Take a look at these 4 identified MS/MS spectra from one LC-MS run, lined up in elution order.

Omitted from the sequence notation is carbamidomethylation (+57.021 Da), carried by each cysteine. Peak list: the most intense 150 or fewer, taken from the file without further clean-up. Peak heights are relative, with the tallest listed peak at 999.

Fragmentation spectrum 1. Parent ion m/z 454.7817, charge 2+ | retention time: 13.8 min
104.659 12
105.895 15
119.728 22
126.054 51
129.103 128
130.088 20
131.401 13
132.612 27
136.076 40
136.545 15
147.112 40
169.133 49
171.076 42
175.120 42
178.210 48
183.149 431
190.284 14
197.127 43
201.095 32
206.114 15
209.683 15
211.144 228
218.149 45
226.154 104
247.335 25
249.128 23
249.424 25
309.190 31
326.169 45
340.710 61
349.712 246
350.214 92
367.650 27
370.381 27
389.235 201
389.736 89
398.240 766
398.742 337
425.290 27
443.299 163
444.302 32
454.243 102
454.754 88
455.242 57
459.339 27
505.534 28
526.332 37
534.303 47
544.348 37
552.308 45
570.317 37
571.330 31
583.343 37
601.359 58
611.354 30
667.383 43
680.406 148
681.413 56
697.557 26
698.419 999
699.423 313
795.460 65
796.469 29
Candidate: LPPGTPKAK
Match confidence: 99%
Next best: nothing close
Marked peaks: y1 = 147.112, y2 = 218.149, y4 = 443.299, y5 = 544.348, y6 = 601.359, y7 = 698.419, y7 2+ = 349.712, y8 = 795.460, y8 2+ = 398.240, b2 = 211.144, y1-H2O = 129.103, y1-NH3 = 130.088, y5-H2O = 526.332, y7-H2O = 680.406, y7-H2O 2+ = 340.710, y8-H2O 2+ = 389.235, a2 = 183.149, internal-PK = 226.154, y7 2+ isotope = 350.214, y8-H2O 2+ isotope = 389.736, y8 2+ isotope = 398.742, y4 isotope = 444.302, y7-H2O isotope = 681.413, y7 isotope = 699.423, y8 isotope = 796.469

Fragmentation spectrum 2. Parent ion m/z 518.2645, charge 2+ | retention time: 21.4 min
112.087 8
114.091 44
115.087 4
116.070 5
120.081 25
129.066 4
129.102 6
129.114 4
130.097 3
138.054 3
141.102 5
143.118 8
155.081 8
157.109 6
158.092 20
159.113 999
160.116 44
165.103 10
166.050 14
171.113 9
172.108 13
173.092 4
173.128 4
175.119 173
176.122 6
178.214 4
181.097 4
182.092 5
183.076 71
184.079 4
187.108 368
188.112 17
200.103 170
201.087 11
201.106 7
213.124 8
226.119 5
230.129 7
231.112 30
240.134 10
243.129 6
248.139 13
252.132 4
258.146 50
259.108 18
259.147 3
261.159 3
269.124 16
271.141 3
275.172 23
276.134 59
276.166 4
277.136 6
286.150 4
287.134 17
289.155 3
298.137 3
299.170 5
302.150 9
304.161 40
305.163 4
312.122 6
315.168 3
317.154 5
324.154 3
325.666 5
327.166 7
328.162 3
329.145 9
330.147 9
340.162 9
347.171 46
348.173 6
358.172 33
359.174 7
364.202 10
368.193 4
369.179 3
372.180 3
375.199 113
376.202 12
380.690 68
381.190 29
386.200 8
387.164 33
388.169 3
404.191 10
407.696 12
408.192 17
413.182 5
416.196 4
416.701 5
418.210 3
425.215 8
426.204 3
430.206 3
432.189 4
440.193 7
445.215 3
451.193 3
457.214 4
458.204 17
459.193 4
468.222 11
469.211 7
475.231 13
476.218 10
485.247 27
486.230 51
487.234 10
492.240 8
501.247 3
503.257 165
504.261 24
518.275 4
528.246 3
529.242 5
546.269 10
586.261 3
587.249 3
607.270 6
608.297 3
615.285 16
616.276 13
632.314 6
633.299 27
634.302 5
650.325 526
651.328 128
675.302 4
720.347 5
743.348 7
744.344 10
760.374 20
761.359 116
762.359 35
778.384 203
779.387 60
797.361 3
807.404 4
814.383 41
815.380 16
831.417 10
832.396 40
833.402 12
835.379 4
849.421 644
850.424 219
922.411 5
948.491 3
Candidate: SVAQFQAER
Match confidence: 99%
Next best: nothing close
Marked peaks: y1 = 175.119, y2 = 304.161, y3 = 375.199, y4 = 503.257, y4 2+ = 252.132, y5 = 650.325, y5 2+ = 325.666, y6 = 778.384, y7 = 849.421, y7 2+ = 425.215, y8 = 948.491, b2 = 187.108, b3 = 258.146, b4 = 386.200, y1-H2O = 157.109, y1-NH3 = 158.092, y2-H2O = 286.150, y2-NH3 = 287.134, y3-NH3 = 358.172, y4-H2O = 485.247, y4-NH3 = 486.230, y4-H2O 2+ = 243.129, y5-H2O = 632.314, y5-NH3 = 633.299, y5-NH3 2+ = 317.154, y6-H2O = 760.374, y6-NH3 = 761.359, y6-H2O 2+ = 380.690, y7-H2O = 831.417, y7-NH3 = 832.396, y7-NH3 2+ = 416.701, b3-H2O = 240.134, b4-H2O = 368.193, b4-NH3 = 369.179, a2 = 159.113, internal-VA-CO = 143.118, internal-VA = 171.113, internal-AQ-CO = 172.108, internal-AE-CO = 173.092, internal-AE-H2O = 183.076, internal-AQ = 200.103, internal-AE = 201.087, internal-QF-CO = 248.139, internal-QF = 276.134, internal-VAQ = 299.170, internal-QAE = 329.145, internal-AQF = 347.171, internal-QFQ = 404.191, internal-AQFQ = 475.231, Imm-R-NH3 = 112.087, Imm-F = 120.081, Imm-R = 129.114, a2 isotope = 160.116, y1 isotope = 176.122, internal-AE-H2O isotope = 184.079, b2 isotope = 188.112, internal-AQ isotope = 201.106, b3 isotope = 259.147, internal-QF isotope = 277.136, y2 isotope = 305.163, internal-AQF isotope = 348.173, y3-NH3 isotope = 359.174, y3 isotope = 376.202, y6-H2O 2+ isotope = 381.190, y4-NH3 isotope = 487.234, y4 isotope = 504.261, y5-NH3 isotope = 634.302, y5 isotope = 651.328, y6-NH3 isotope = 762.359, y6 isotope = 779.387, y7-NH3 isotope = 833.402, y7 isotope = 850.424

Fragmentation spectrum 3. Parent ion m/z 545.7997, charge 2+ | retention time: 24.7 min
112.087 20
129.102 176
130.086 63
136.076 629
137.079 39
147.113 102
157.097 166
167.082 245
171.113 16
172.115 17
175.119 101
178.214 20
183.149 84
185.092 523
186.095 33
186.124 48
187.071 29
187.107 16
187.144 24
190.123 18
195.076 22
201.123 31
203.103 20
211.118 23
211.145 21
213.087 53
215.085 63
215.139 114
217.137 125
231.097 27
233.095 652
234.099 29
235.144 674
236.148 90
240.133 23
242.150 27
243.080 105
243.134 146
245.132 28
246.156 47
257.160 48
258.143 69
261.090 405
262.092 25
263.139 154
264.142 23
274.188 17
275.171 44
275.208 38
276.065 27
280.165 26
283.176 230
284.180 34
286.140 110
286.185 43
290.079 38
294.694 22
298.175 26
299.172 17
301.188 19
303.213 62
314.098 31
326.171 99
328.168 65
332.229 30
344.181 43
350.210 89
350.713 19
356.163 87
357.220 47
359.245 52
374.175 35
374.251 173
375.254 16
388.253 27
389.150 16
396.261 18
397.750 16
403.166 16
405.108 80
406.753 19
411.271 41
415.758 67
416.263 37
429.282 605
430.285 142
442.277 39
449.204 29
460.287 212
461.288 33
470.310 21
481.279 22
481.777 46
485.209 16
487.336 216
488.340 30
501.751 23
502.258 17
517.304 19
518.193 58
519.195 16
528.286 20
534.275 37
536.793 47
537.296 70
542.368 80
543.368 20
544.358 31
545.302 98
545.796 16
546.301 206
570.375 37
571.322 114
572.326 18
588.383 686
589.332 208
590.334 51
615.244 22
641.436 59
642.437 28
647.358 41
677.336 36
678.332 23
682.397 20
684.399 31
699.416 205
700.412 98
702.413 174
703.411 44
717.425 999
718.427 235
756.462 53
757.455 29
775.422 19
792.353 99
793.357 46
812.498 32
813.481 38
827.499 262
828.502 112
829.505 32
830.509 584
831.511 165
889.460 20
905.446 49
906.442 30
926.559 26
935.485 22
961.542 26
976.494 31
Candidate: EMIETLARK
Match confidence: 99%
Next best: nothing close
Marked peaks: y1 = 147.113, y2 = 303.213, y3 = 374.251, y4 = 487.336, y5 = 588.383, y5 2+ = 294.694, y6 = 717.425, y7 = 830.509, y7 2+ = 415.758, y8 = 961.542, y8 2+ = 481.279, b2 = 261.090, b3 = 374.175, y1-H2O = 129.102, y1-NH3 = 130.086, y2-NH3 = 286.185, y4-NH3 = 470.310, y5-H2O = 570.375, y6-H2O = 699.416, y6-H2O 2+ = 350.210, y7-H2O = 812.498, y7-NH3 = 813.481, y7-H2O 2+ = 406.753, b2-H2O = 243.080, b3-H2O = 356.163, b4-H2O = 485.209, a2 = 233.095, prec-H2O 2+ = 536.793, internal-TL-CO = 187.144, internal-ET-CO = 203.103, internal-ET-H2O = 213.087, internal-TL = 215.139, internal-MI-CO = 217.137, internal-ET = 231.097, internal-IE = 243.134, internal-MI = 245.132, internal-IET-H2O = 326.171, internal-IET = 344.181, internal-TLAR = 442.277, Imm-R-NH3 = 112.087, a2 isotope = 234.099, b2 isotope = 262.092, y6-H2O 2+ isotope = 350.713, y3 isotope = 375.254, y7 2+ isotope = 416.263, y4 isotope = 488.340, y6 isotope = 718.427, y7 isotope = 831.511
Looks chimeric with: SPIDCELQK, charge 2, m/z 545.27; its peaks: b2 = 185.092, y2 = 275.171, b3 = 298.175, y3 = 388.253, y6 = 792.353, y7 = 905.446

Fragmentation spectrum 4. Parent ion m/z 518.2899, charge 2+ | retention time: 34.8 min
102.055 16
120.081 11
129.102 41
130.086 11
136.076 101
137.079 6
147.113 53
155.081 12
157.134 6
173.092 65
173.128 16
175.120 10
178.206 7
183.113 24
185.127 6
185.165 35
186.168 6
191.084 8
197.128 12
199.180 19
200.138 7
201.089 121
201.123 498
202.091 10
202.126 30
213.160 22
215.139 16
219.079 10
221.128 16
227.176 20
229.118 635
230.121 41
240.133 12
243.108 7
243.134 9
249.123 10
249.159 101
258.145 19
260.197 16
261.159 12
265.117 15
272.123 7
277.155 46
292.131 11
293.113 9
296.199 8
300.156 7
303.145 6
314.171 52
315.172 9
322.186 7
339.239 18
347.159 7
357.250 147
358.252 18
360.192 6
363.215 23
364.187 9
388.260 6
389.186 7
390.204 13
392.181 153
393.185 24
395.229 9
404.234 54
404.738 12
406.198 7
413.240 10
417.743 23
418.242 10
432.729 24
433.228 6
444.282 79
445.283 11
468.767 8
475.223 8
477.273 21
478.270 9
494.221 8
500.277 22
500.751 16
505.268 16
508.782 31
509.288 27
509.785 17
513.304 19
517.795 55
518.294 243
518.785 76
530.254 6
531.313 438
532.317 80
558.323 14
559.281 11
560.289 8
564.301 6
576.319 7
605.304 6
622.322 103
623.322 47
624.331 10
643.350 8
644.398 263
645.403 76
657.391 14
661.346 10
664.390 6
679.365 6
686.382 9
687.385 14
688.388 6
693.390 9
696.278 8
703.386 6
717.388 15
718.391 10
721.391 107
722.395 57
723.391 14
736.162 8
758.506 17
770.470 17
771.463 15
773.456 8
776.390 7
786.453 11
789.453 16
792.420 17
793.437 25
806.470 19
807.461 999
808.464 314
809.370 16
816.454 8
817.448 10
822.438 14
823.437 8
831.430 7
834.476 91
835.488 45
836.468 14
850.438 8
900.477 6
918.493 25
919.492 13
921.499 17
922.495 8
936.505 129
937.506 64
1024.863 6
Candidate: VEYISSPLK
Match confidence: 99%
Next best: nothing close
Marked peaks: y1 = 147.113, y2 = 260.197, y3 = 357.250, y4 = 444.282, y5 = 531.313, y6 = 644.398, y7 = 807.461, y7 2+ = 404.234, y8 = 936.505, b2 = 229.118, b3 = 392.181, b4 = 505.268, b7 = 776.390, y1-H2O = 129.102, y1-NH3 = 130.086, y3-H2O = 339.239, y5-H2O = 513.304, y7-H2O = 789.453, y7-H2O 2+ = 395.229, y8-H2O = 918.493, a2 = 201.123, a3 = 364.187, a4 = 477.273, internal-YI-CO = 249.159, internal-EY-CO = 265.117, internal-SSP = 272.123, internal-YI = 277.155, internal-EY = 293.113, internal-EYI = 406.198, Imm-E = 102.055, Imm-Y = 136.076, Imm-Y isotope = 137.079, a2 isotope = 202.126, b2 isotope = 230.121, y3 isotope = 358.252, b3 isotope = 393.185, y7 2+ isotope = 404.738, y4 isotope = 445.283, y5 isotope = 532.317, y6 isotope = 645.403, y7 isotope = 808.464, y8-H2O isotope = 919.492, y8 isotope = 937.506

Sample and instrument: The sample: run type: standard. The peptide ions were fragmented by HCD. Sample: chemically synthesised peptides.